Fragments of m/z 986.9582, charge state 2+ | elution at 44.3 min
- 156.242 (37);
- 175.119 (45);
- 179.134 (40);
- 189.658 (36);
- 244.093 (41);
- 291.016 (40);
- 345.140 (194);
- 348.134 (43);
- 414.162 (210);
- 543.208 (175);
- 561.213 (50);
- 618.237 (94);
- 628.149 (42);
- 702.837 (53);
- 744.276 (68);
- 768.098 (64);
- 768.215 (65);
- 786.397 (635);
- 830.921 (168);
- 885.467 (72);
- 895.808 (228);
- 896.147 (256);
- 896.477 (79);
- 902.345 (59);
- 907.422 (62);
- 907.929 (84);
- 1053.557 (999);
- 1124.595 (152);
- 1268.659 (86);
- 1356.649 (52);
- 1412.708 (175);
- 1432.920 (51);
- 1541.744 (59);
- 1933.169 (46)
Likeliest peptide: (carb)-AETSEGSGSAPAVPEASASPK (almost certain, 99%)
Calculated mass: 1971.9021 Da
Mass error: -0.2 ppm
Matched intensity: 67%
Protein match: Methyl-CpG-binding protein 2 (MECP2, P51608)
Residues: 62-82
Species: Homo sapiens
Order not fixed by the main ion series: A1-E2, G8-S9, P11-A12, P14-K21
Peak assignments: y8 (786.397), y9 +V (885.467), y11 +PA (1053.557), y12 +A (1124.595), y14 +GS (1268.659), y16 +GS (1412.708), y17 +E (1541.744), b2 +(carb)-AE (244.093), b3 +T (345.140), b5 +SE (561.213), b6 +G (618.237), b4-H2O (414.162), b5-H2O (543.208), b8-H2O (744.276), b10-H2O (902.345)

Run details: This sample is of Homo sapiens origin. Sample details: strain: U2OS; treatment: hydroxyurea; time: 24 h; extract: His10-SUMO-2 conjugate purification (denaturing). Cleaved with trypsin. MS/MS fragmentation: HCD.